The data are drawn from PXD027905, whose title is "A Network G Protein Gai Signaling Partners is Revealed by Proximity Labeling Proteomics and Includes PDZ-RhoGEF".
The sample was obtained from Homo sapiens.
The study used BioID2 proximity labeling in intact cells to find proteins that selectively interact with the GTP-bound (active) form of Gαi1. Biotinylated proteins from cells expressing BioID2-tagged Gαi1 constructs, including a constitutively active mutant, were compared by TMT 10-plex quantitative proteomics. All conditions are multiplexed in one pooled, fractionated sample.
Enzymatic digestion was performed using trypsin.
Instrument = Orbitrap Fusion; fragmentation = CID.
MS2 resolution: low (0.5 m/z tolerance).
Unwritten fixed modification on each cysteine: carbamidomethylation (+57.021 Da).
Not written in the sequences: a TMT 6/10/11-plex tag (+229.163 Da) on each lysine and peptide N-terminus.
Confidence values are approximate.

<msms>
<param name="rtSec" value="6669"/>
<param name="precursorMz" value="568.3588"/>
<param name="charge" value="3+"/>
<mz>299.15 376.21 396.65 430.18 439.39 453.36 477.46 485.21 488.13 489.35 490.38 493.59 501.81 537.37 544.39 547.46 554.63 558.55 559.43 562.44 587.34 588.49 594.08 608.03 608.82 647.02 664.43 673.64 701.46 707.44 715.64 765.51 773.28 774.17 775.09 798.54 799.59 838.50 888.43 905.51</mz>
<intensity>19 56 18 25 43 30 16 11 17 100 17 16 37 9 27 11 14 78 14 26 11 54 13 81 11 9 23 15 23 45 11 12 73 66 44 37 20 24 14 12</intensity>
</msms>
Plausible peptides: {"YRENLPLVLK": "very high"}
Mods: only the fixed ones; Theoretical neutral mass: 1702.0547 Da; Mass error: -0.1 ppm; Protein match: ATP-binding cassette sub-family C member 5 (ABCC5, O15440); Precursor neutral mass: 1702.055 Da; Order not fixed by the main ion series: Y1-N4
Explained peaks:
- 376.21: y1
- 396.65: b4++
- 453.36: b5++
- 489.35: y2
- 490.38: y2 isotope
- 501.81: b6++
- 558.55: b7++
- 562.44: parent-H2O+++
- 588.49: y3
- 608.03: b8++
- 647.02: y9-H2O++
- 664.43: b9++
- 701.46: y4
- 798.54: y5
- 799.59: y5 isotope
- 905.51: b5